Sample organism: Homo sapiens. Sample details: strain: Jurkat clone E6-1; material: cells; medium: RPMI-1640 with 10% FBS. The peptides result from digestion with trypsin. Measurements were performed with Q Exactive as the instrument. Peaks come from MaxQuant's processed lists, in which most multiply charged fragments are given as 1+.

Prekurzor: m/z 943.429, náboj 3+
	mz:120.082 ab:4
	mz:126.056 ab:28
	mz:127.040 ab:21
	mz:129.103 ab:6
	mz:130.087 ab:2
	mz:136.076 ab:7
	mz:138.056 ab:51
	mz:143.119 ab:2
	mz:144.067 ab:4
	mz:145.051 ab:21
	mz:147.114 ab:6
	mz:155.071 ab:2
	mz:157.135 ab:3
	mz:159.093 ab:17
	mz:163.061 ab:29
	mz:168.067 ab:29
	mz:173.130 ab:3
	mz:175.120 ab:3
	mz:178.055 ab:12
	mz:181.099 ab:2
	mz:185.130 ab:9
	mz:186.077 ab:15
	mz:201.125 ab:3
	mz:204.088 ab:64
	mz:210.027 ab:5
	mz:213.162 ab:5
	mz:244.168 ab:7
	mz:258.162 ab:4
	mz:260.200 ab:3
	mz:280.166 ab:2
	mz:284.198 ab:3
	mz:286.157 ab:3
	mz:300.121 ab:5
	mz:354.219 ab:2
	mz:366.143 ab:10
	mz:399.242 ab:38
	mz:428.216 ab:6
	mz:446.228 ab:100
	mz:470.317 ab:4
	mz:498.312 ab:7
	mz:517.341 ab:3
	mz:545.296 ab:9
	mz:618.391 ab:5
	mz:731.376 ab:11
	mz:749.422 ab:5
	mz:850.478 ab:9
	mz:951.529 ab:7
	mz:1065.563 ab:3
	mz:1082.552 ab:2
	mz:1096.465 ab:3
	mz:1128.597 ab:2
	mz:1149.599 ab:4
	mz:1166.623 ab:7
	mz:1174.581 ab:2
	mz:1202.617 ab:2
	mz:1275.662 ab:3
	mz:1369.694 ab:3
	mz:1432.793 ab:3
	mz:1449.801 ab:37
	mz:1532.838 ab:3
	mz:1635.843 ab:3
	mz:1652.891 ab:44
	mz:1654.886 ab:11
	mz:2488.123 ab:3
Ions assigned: 129.103 (y1-H2O), 130.087 (y1-NH3), 138.056 (ox HexNAc fragment), 144.067 (ox HexNAc fragment), 147.114 (y1), 157.135 (a2), 168.067 (ox HexNAc-2H2O), 173.130 (int. VT-CO), 185.130 (b2), 186.077 (ox HexNAc-H2O), 201.125 (int. VT), 204.088 (ox HexNAc), 213.162 (int. VL), 260.200 (y2), 284.198 (b3), 366.143 (ox HexHexNAc), 517.341 (y5), 618.391 (y6), 749.422 (y7), 850.478 (y8), 951.529 (y9), 1065.563 (y10), 1149.599 (y11-NH3), 1166.623 (y11), 1449.801 (Y0), 1652.891 (Y1)
Match: LAVTN(+1378.48)TTMTGTVLK
How sure: 90%
Not ruled out: none
Share of listed intensity explained: 46%
Organism: Homo sapiens
Order not shown by the fragments: L1-A2, G10-V12